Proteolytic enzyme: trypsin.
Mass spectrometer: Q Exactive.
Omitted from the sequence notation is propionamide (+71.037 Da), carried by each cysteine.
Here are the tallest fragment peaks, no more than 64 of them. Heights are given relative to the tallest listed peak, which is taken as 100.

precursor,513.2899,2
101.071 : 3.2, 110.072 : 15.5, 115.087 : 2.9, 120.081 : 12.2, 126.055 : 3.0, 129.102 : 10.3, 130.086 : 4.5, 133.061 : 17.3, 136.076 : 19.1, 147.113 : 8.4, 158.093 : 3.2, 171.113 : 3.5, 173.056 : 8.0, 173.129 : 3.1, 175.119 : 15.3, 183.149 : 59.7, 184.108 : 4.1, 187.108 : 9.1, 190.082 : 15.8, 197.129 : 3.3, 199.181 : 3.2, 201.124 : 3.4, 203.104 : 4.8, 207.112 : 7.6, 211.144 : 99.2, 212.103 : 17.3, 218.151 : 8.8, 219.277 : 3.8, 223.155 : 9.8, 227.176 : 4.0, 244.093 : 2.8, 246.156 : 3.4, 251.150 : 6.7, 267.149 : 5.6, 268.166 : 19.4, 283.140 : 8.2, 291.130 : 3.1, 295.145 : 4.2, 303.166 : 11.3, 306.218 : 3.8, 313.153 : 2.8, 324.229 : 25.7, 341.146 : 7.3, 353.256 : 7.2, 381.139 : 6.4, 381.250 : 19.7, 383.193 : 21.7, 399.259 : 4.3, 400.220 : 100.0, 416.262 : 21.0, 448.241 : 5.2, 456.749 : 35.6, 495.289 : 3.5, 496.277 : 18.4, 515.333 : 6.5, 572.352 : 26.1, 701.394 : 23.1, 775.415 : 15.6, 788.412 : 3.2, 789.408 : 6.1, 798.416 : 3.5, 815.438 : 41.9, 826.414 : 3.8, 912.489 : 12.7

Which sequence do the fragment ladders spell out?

The precursor is at m/z 513.2899, its charge is 2+, and its neutral mass is 1024.565 Da.

The y-ion series, read from the C-terminus, with a start of 19.018 (water plus a proton):
y1 175.119: +156.101 = R
y2 246.156: +71.037 = A
y4 416.262: +170.106 = a gap, perhaps A + V, or G + L/I
y5 515.333: +99.071 = V
y6 572.352: +57.019 = G
y7 701.394: +129.042 = E
y8 815.438: +114.044 = N
y9 912.489: +97.051 = P
Gap from the last y ion to MH+: 113.08 = L/I

From these steps alone: LPNEGV[170.106]AR. L = Leu or Ile.

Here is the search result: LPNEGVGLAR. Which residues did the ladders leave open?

GL weighs 170.106, for the gap of 170.106.
Peptide mass: 1024.567 Da (calculated).

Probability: 0.99
Identified fragments: y(1)-NH3 158.09; int. GL 171.11; y(1) 175.12; a(2) 183.15; int. PN-CO 184.11; b(2) 211.14; int. PN 212.10; int. NE 244.09; y(2) 246.16; int. PNE 341.15; y(4) 416.26; y(9)++ 456.75; y(5) 515.33; y(6) 572.35; y(7) 701.39; y(8)-NH3 798.42; y(8) 815.44; y(9) 912.49